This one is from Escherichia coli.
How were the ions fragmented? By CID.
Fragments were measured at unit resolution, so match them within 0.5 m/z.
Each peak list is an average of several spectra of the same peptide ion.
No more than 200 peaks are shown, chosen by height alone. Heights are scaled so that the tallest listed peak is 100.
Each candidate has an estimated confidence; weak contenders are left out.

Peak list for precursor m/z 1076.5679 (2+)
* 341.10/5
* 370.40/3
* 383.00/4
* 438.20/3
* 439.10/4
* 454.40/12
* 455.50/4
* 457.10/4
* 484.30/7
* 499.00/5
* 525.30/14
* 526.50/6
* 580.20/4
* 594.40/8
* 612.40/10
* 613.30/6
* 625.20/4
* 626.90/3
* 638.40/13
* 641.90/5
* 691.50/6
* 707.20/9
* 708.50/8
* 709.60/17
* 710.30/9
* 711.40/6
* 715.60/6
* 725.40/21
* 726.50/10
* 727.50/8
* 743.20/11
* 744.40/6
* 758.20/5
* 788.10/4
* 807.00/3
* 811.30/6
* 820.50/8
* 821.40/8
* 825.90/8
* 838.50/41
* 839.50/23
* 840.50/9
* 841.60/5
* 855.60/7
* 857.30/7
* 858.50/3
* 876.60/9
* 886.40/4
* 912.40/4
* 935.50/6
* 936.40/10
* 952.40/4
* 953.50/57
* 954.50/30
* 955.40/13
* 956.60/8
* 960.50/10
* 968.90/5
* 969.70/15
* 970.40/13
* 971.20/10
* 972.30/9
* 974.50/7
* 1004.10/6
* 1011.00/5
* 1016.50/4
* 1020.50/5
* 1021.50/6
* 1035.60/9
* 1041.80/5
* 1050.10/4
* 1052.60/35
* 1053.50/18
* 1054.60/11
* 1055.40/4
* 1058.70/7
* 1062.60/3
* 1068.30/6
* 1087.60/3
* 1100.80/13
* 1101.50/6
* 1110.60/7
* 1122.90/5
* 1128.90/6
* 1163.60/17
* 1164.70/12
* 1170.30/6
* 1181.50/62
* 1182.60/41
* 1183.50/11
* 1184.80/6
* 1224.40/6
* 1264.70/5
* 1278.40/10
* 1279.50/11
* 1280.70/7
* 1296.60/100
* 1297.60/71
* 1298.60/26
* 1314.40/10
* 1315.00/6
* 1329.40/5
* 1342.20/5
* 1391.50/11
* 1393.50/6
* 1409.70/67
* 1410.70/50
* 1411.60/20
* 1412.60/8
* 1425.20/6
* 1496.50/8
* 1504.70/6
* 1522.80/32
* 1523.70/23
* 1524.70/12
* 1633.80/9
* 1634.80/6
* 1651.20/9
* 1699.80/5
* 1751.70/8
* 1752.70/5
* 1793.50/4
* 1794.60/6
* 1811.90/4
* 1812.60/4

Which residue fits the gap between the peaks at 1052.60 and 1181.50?
Difference 128.90, in line with glutamate (E) (residue mass 129.04).

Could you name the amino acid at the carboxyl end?
It is lysine (K).

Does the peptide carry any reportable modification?
No, there is none to report.

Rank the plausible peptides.
LTWTQLLDEVDEALALGHK 99%

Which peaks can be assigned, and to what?
341.10  y3 +GHK
454.40  y4 +L
525.30  y5 +A
638.40  y6 +L
709.60  y7 +A
838.50  y8 +E
953.50  y9 +D
1052.60  y10 +V
1181.50  y11 +E
1296.60  y12 +D
1409.70  y13 +L
1522.80  y14 +L
825.90  y15^2 +Q
876.60  y16^2 +T
969.70  y17^2 +W
1811.90  b16
691.50  y7-H2O
820.50  y8-H2O
935.50  y9-H2O
936.40  y9-NH3
1035.60  y10-NH3
1163.60  y11-H2O
1504.70  y14-H2O
1633.80  y15-NH3
960.50  y17-H2O^2
484.30  b4-H2O
612.40  b5-H2O
725.40  b6-H2O
455.50  y4 13C
726.50  b6-H2O 13C
954.50  y9 13C
1053.50  y10 13C
1164.70  y11-H2O 13C
1182.60  y11 13C
1297.60  y12 13C
1410.70  y13 13C
1523.70  y14 13C
1634.80  y15-NH3 13C